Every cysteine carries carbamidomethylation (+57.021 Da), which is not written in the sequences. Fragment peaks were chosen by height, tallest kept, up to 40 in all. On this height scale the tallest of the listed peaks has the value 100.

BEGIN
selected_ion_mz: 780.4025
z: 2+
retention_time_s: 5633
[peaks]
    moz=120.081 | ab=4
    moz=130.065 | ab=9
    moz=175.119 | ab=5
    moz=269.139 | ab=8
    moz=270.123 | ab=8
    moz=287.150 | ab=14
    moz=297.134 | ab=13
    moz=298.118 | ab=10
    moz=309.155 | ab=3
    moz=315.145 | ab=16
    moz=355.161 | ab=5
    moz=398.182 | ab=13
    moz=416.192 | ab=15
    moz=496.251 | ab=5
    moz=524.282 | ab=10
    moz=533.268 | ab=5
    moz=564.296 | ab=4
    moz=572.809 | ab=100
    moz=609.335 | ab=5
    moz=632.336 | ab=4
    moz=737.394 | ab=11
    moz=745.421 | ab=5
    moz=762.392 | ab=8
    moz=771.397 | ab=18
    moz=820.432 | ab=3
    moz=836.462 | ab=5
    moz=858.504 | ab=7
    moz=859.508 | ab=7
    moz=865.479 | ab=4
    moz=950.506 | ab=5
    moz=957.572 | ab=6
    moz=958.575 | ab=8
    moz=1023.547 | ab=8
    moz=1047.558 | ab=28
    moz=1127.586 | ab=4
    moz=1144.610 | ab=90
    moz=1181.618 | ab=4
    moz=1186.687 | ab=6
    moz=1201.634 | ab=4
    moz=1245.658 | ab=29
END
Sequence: QWTPPNVQLTGYR - secure, 99%
Modified residues: none
From protein: Fibronectin (FN1, P02751)
Location: 1832-1844
Protein's organism: Homo sapiens
Termini: one end was not made by the enzyme
Explained peaks: y1 at 175.12, a2 at 287.15, b2-H2O at 297.13, b2-NH3 at 298.12, internal PPN at 309.16, b2 at 315.15, b3-H2O at 398.18, b3 at 416.19, y4 at 496.25, y9^2 at 524.28, y10-NH3^2 at 564.30, y10^2 at 572.81, y5 at 609.34, y6 at 737.39, parent-H2O^2 at 771.40, y7 at 836.46, y8 at 950.51, y9 at 1047.56, y10-NH3 at 1127.59, y10 at 1144.61, y11 at 1245.66

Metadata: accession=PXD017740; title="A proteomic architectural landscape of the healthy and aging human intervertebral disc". Sample source (organism): Homo sapiens. Sample conditions: material: intervertebral disc; extract: 4M guanidine hydrochloride extract, tryptic peptides; fraction: high pH reversed-phase fraction 2. Cleavage enzyme: trypsin. Acquisition details: instrument Orbitrap Fusion Lumos, fragmentation HCD.